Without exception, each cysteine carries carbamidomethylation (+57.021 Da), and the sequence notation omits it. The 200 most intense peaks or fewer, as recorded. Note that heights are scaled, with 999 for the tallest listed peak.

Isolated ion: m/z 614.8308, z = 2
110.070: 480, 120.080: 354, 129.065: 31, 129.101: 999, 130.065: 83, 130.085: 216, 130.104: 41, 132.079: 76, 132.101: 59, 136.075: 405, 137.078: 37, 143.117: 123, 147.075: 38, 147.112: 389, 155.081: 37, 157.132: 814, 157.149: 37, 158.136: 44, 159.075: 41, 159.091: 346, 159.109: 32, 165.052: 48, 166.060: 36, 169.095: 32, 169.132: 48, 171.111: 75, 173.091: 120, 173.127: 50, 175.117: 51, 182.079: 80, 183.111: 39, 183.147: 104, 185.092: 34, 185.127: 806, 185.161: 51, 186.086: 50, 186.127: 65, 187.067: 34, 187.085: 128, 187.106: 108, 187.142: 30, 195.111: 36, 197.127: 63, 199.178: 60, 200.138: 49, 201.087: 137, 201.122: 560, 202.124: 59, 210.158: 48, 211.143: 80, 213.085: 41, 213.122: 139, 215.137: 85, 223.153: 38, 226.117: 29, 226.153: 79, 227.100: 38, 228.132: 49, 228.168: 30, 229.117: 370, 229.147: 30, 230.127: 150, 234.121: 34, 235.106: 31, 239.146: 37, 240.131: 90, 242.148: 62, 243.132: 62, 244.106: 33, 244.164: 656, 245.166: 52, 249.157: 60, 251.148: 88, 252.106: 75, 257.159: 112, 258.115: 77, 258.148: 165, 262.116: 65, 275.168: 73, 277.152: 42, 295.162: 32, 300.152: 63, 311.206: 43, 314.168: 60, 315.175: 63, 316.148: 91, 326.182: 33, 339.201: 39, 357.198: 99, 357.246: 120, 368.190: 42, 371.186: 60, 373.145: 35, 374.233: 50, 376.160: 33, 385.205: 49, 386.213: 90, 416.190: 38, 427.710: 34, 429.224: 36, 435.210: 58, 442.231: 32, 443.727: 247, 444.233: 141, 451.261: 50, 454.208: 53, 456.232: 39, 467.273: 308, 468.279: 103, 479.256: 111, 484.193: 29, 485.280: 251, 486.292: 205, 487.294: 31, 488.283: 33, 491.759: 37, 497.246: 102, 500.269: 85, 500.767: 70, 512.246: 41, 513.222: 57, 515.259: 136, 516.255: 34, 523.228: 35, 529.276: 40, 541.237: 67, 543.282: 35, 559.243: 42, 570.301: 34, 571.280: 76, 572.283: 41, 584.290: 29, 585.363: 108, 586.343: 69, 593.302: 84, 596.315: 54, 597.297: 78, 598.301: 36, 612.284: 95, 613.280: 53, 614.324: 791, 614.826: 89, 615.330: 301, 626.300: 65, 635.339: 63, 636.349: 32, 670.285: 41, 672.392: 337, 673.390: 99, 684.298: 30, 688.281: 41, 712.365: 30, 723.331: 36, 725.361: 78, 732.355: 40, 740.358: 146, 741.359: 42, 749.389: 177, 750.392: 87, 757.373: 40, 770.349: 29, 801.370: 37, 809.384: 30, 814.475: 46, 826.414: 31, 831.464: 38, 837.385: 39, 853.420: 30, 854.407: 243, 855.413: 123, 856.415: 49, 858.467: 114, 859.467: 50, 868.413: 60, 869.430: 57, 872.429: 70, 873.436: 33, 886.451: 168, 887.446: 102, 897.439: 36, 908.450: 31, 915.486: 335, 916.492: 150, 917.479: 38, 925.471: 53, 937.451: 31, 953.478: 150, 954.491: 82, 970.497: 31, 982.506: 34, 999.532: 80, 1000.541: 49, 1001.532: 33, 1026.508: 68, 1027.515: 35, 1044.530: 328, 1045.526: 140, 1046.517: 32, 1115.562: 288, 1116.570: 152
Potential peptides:
1. IAEGWSVELPK (0.99)
Monoisotopic mass: 1227.6499 Da | Share of listed intensity explained: 38% | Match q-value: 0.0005 | Observed mass: 1227.647 Da | Peptide ends: one end was not made by the enzyme | Order not shown by the fragments: none
Peaks accounted for:
y_1-H2O 129.101
a_2 157.132
b_2 185.127
y_2 244.164
y_1 147.112
Imm-W 159.091
y_6 672.392
y_8 915.486
y_9 1044.530
y_10 1115.562
b_8-H2O 854.407
y_1-NH3 130.085
y_4 486.292
y_10 iso1 1116.570
y_8 iso1 916.492
y_9 iso1 1045.526
b_8-H2O iso1 855.413
y_3 357.246
y_7 858.467
y_5 585.363
y_4-H2O 468.279
y_6 iso1 673.390
internal SVE 316.148
prec²⁺ 614.826
y_2-H2O 226.153
b_7-H2O 725.361
y_9-H2O 1026.508
b_6-H2O 626.300
b_3 314.168
b_4 371.186
y_2 iso1 245.166
y_7 iso1 859.467
b_8-H2O iso2 856.415
a_2 iso1 158.136
y_1-H2O iso1 130.104
y_9-H2O iso1 1027.515
y_4 iso1 487.294

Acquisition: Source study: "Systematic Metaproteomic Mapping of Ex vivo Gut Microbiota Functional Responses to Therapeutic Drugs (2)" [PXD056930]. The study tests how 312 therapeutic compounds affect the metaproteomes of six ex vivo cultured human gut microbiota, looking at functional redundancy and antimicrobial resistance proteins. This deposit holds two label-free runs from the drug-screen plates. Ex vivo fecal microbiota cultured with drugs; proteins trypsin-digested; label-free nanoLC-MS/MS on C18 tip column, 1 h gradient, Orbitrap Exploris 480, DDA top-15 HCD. Sample conditions: organism: human gut metagenome; material: feces (ex vivo cultured gut microbiota). Digestion protease: trypsin. Spectra were recorded on Orbitrap Exploris 480 using HCD fragmentation.